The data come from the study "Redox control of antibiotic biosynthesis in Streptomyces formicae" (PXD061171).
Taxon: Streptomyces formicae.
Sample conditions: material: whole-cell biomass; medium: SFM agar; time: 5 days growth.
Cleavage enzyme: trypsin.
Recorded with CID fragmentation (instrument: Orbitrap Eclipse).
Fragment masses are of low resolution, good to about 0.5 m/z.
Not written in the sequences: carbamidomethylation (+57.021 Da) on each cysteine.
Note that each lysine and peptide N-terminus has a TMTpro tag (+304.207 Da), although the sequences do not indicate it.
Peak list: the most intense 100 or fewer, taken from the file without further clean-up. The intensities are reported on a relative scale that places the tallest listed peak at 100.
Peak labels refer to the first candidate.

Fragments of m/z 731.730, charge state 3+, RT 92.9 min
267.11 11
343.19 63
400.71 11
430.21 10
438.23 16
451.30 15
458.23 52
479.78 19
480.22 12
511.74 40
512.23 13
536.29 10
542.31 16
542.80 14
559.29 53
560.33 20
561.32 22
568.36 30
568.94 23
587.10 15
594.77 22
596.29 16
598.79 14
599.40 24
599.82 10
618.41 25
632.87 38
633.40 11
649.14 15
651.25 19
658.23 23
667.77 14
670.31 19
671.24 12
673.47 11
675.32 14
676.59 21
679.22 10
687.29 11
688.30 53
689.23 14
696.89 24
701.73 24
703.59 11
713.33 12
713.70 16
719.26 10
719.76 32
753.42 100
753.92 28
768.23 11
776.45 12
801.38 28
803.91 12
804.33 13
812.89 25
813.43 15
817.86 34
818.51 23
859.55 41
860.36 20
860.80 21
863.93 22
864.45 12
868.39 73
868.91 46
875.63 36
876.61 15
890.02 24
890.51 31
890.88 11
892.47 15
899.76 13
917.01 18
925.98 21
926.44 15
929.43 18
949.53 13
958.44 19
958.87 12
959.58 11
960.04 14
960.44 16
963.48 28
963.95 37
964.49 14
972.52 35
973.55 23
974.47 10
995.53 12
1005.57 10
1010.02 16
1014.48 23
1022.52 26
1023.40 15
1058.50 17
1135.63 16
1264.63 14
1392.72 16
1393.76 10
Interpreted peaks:
y3: 343.19
y4: 458.23
y5: 559.29
y5+i: 560.33
b8(2+): 568.36
b9(2+): 632.87
y6-18: 670.31
y6: 688.30
y6+i: 689.23
b10(2+): 696.89
b11(2+): 753.42
b5: 776.45
y7: 801.38
b12(2+): 817.86
b13-18(2+): 859.55
b13(2+): 868.39
b6: 875.63
b6+i: 876.61
b14(2+): 925.98
y8: 929.43
b16(2+): 1010.02
b7: 1022.52
b7+i: 1023.40
y9: 1058.50
b8: 1135.63
b9: 1264.63
b10: 1392.72
b10+i: 1393.76
Call: ITAEGVFLEQLETDPAR (confidence 99%)
Formula: C91[13C]7H158N22[15N]2O32 | Intensity explained: 41% | Bonds covered: 11 of 16 | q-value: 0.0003 | Order not shown by the fragments: I1-G5, P15-A16